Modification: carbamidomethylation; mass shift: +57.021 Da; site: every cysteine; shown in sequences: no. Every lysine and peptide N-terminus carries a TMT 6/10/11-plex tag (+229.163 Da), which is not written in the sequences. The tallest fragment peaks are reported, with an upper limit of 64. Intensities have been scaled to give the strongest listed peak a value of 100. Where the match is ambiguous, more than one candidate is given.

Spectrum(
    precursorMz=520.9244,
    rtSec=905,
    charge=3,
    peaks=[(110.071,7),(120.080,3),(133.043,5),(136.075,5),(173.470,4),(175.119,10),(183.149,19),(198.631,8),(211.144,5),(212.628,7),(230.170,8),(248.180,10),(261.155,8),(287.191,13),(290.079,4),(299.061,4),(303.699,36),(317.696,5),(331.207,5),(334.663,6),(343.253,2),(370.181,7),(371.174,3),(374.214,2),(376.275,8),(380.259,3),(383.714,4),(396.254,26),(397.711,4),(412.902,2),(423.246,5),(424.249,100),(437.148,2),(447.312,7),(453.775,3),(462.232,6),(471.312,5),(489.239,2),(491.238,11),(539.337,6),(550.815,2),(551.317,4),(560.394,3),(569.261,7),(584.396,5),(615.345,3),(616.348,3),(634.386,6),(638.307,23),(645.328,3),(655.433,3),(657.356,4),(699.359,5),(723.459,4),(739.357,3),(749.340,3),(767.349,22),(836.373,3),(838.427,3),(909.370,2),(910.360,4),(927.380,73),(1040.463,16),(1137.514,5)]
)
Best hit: GHPLCEFCGVR 99%
Formula: C64[13C]4H106N19[15N]O18S2; Theoretical neutral mass: 1559.7540 Da; Mass error: -1.7 ppm; Backbone bonds with an ion: 9 of 10
Ions assigned: imm. H 110.07, imm. F 120.08, imm. C(cam) 133.04, y1 175.12, internal PL-28 183.15, internal PL 211.14, b2(2+) 212.63, cleaved tag 230.17, b3(2+) 261.16, b1 287.19, internal CE 290.08, b4(2+) 317.70, y3 331.21, internal PLC 371.17, a2 396.25, b5(2+) 397.71, b2 424.25, internal CEF 437.15, b6(2+) 462.23, y4 491.24, y9(2+) 569.26, b4 634.39, y5 638.31, y6-18 749.34, y6 767.35, y7-18 909.37, y7-17 910.36, y7 927.38, y8 1040.46, y9 1137.51

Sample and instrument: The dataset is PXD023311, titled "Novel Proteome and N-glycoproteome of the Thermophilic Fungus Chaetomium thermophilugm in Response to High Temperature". Biological source: Thermochaetoides thermophila. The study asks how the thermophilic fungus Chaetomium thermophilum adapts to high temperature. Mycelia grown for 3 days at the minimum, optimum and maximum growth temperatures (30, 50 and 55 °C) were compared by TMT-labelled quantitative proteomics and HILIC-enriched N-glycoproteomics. Experimental condition: strain: CGMCC 3.17990; material: mycelium; medium: CCM medium; time: 3 days growth; temperature: 30, 50 and 55 °C mixed in one TMT set; fraction: 8. Proteins were subjected to digestion with trypsin. Which instrument and fragmentation? Q Exactive Plus and HCD.